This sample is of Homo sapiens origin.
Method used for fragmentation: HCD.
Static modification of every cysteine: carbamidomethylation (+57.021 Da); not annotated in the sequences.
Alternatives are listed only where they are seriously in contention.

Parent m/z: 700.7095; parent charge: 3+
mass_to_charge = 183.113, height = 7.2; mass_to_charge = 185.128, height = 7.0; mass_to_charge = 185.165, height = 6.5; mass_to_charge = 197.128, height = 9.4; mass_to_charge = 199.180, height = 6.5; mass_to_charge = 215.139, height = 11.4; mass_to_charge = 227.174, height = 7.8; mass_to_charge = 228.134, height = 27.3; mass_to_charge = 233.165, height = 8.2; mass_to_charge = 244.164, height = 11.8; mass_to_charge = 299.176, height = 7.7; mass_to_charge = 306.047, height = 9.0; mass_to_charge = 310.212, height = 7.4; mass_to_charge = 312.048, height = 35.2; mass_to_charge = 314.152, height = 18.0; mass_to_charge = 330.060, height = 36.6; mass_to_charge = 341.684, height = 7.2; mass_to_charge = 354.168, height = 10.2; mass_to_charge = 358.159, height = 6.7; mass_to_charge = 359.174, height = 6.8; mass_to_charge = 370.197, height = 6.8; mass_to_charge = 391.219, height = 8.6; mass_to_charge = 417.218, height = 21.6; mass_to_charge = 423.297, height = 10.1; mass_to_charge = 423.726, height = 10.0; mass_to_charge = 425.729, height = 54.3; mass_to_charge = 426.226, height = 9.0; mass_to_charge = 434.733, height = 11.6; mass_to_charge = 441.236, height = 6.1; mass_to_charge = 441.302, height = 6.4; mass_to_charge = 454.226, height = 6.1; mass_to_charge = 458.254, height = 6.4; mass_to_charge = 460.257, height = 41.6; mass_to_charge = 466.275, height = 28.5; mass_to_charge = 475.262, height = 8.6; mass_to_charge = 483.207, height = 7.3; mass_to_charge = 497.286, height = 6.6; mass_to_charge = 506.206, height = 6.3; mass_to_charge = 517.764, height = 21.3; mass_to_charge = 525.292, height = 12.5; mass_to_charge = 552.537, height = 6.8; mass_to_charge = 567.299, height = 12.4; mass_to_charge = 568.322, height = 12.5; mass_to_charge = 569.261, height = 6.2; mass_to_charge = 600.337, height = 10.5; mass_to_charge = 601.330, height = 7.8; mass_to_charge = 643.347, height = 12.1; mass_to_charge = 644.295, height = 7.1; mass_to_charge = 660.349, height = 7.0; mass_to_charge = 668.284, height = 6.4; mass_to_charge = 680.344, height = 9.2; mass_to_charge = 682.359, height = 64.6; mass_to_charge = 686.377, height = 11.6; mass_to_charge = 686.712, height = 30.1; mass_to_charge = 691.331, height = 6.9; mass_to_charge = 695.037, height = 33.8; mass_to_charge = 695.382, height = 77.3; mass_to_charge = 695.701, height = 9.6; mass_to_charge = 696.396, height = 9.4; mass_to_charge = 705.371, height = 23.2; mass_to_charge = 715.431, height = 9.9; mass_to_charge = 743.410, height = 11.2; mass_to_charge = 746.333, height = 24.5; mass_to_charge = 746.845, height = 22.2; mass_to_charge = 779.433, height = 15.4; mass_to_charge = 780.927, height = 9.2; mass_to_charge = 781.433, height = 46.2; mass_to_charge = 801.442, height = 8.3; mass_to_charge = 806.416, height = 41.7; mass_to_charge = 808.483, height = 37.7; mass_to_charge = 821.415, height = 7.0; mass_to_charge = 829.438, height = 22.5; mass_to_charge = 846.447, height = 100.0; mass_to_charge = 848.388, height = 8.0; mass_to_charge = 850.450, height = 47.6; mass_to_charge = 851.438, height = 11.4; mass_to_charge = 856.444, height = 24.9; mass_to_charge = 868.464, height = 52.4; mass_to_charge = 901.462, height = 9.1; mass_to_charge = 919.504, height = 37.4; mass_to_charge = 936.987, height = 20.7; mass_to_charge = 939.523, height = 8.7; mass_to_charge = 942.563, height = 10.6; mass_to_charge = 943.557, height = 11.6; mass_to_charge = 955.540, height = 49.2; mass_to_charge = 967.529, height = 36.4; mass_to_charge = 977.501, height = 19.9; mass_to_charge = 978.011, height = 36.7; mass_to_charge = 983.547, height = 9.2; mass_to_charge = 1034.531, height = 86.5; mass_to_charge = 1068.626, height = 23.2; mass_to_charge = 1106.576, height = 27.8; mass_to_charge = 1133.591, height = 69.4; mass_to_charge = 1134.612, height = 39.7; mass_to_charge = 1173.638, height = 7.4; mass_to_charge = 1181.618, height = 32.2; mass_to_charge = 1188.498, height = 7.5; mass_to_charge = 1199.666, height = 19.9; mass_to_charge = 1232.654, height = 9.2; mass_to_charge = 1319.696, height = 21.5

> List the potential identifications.
[Carbamyl]-RVPTANVSVVDLTCRLEK
Est. probability: 99%

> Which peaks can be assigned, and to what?
197.128 [internal-VP], 215.139 [internal-LT], 341.684 [b6 2+], 391.219 [b7 2+], 425.729 [b8-H2O 2+], 426.226 [b8-NH3 2+], 434.733 [b8 2+], 460.257 [y7 2+], 475.262 [b9-H2O 2+], 497.286 [b4], 517.764 [y8 2+], 525.292 [b10-NH3 2+], 567.299 [y9 2+], 568.322 [b5], 660.349 [y11 2+], 682.359 [b6], 695.037 [parent-NH3 3+], 705.371 [y5], 781.433 [b7], 806.416 [y6], 850.450 [b8-H2O], 851.438 [b8-NH3], 856.444 [b15 2+], 868.464 [b8], 901.462 [y16 2+], 919.504 [y7], 967.529 [b9], 977.501 [b17 2+], 978.011 [b17 2+ 13C], 1034.531 [y8], 1133.591 [y9], 1181.618 [b11], 1232.654 [y10], 1319.696 [y11]